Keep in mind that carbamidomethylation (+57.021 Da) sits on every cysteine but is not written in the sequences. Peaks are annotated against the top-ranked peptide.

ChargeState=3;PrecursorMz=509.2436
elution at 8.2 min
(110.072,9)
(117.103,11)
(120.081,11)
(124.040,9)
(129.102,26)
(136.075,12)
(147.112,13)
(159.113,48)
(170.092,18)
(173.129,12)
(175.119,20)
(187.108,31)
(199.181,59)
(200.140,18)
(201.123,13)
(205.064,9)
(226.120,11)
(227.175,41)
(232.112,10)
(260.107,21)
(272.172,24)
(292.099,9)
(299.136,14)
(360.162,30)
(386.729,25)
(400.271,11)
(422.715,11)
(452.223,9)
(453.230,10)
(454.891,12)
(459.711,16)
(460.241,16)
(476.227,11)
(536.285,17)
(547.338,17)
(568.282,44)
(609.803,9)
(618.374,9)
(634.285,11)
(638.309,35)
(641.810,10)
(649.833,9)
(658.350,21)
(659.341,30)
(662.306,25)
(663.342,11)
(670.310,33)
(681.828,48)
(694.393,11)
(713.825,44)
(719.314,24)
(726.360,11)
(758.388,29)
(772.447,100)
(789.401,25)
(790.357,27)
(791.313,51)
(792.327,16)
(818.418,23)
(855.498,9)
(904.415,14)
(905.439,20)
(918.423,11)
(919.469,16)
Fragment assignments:
* 175.119 = y1
* 272.172 = y2
* 400.271 = y3
* 547.338 = y4
* 618.374 = y5
* 772.447 = y7
* 386.729 = y7^2
* 919.469 = y8
* 460.241 = y8^2
* 568.282 = y10^2
* 641.810 = y11^2
* 670.310 = y12^2
* 713.825 = y13^2
* 187.108 = b2
* 536.285 = y10-CH4SO^2
* 609.803 = y11-CH4SO^2
* 638.309 = y12-CH4SO^2
* 681.828 = y13-CH4SO^2
* 226.120 = b3-H2O
* 159.113 = a2
* 292.099 = int. SGM[+15.9949]
* 120.081 = imm. F
Suggested sequence: VSGM[+15.9949]SEM[+15.9949]PGAFKPR (confident)
PTMs: oxidation on M4 and oxidation on M7 | Calculated monoisotopic mass: 1524.7065 Da | Explained intensity: 43% | Observed mass: 1524.709 Da | Stretches of unproven order: S5-E6, P8-G9

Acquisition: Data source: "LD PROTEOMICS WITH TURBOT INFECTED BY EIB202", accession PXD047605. Source organism: Scophthalmus maximus. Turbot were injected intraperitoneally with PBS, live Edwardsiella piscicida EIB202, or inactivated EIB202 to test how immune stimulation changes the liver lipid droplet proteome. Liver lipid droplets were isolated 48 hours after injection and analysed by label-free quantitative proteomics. Sample details: material: liver lipid droplets; time: 48 hours post-injection; treatment: PBS injection (control). Digestion enzyme: trypsin. For these measurements the instrument was Q Exactive HF and fragmentation was done by HCD.